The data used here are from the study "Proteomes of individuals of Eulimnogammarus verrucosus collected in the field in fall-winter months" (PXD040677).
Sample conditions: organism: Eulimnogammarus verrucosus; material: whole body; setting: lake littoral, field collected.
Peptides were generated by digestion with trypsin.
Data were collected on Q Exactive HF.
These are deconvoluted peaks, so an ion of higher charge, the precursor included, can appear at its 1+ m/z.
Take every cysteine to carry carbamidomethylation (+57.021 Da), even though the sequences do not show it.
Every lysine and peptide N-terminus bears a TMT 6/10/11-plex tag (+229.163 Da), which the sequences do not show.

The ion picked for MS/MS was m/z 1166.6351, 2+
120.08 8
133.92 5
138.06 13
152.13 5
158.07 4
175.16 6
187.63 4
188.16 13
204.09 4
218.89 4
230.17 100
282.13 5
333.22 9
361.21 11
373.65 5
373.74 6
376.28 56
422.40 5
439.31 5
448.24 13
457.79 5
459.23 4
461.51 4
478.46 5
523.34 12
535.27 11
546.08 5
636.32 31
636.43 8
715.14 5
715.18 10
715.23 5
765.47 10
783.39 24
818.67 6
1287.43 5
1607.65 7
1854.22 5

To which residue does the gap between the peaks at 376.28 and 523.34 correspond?
Difference 147.06, in line with phenylalanine (F) (residue mass 147.07).

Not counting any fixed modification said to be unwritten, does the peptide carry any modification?
None.

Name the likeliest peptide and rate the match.
MSSTFIGNSTAIQELFK
Match confidence: 0.90
Alternative assignments: M[+15.9949]ASTFIGNSTAIQELFK, 0.05

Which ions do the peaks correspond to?
230.17 is whole tag, 376.28 is y1, 636.32 is b4, 783.39 is b5, 448.24 is b2, 523.34 is y2, 361.21 is b1, 535.27 is b3, 765.47 is y4, 333.22 is a1, 120.08 is imm. F, 636.43 is y3

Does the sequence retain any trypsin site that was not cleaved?
No.